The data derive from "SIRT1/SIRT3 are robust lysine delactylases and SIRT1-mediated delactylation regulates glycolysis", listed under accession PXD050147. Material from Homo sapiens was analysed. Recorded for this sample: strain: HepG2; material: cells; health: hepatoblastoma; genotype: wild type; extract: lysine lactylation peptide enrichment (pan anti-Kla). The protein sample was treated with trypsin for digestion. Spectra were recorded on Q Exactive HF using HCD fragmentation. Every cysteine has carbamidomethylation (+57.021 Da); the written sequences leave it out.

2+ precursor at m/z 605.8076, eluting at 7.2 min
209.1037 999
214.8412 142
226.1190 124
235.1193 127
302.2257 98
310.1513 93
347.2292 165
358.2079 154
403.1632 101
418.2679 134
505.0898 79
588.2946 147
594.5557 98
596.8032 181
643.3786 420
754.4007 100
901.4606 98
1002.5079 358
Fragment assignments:
347.23  y2+
418.27  y3+
643.38  y5+
901.46  y7+
1002.51  y8+
209.10  b2+
310.15  b3+
596.80  p-H2O++
226.12  internal PQ
Top candidate: AHTEEPQAK(lac)K (confidence 0.85)
Formula: C51H83N15O19
Calculated monoisotopic mass: 1209.5990 Da
Precursor mass error: +1.4 ppm
Matched intensity: 71%
Bond coverage: 5 of 9
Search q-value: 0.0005